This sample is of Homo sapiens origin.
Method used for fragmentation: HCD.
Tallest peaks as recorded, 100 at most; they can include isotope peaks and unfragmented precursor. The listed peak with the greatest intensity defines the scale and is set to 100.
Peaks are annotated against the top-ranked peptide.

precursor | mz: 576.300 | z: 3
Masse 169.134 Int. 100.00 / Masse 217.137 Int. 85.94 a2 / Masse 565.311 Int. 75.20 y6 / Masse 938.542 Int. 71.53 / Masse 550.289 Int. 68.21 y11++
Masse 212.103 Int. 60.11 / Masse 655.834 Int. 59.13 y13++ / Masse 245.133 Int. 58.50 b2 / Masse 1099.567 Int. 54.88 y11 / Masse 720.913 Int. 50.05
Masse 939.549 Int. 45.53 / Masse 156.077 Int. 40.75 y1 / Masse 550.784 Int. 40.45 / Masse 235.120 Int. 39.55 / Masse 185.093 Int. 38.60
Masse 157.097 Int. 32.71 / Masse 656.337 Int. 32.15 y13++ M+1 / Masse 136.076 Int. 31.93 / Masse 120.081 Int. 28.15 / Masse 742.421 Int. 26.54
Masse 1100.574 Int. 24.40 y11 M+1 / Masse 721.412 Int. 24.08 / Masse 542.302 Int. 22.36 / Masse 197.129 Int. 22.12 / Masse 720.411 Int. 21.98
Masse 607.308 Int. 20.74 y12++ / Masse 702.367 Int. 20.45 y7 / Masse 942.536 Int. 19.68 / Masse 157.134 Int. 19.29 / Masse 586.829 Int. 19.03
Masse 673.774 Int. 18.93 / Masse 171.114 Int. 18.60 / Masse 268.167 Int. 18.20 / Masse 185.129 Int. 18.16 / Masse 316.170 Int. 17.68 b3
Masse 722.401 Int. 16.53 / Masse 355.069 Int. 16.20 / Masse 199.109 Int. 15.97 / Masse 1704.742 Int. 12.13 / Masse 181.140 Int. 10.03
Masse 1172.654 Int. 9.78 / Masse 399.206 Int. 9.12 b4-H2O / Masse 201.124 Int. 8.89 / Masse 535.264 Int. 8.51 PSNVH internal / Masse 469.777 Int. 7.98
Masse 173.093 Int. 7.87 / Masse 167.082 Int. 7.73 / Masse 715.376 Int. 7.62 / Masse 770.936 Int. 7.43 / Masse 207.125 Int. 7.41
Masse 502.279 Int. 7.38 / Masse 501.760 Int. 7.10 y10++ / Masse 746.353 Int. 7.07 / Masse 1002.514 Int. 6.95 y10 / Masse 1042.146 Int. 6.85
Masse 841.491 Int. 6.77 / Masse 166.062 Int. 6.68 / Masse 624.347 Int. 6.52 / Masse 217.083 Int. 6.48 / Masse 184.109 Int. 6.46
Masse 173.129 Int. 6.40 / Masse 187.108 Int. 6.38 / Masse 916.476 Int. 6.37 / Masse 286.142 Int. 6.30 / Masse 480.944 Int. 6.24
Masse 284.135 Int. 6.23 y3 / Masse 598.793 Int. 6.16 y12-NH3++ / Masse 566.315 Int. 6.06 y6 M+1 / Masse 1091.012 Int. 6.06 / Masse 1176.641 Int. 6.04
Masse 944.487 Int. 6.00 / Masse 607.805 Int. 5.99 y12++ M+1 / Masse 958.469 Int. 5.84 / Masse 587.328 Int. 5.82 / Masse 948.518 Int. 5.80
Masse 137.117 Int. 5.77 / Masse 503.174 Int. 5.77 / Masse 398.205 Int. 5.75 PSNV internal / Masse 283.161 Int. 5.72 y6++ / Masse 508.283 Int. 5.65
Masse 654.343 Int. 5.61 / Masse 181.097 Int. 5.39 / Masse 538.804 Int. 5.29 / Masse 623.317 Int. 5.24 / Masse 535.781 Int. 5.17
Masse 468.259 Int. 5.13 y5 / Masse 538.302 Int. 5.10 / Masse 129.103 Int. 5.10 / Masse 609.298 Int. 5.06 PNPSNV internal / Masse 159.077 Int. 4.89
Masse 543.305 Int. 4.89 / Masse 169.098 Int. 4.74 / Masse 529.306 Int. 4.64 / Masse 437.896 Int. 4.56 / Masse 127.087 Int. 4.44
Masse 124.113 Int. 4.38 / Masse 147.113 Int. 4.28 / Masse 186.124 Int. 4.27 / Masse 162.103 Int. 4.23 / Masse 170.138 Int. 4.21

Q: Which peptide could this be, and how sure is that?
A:
* LMATPNPSNVHPALGAH (prob. 99%)

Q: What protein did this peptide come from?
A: RNA-binding protein with multiple splicing 2 (RBPMS2, Q6ZRY4), residues 117 to 133.

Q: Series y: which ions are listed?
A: y1, y3, y5, y6, y7, y10, y11, y12 and y13.

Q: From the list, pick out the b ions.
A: b2 and b3.

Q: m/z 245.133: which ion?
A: Identity of m/z 245.133: b2 - the first 2 residues (LM), charge 1+.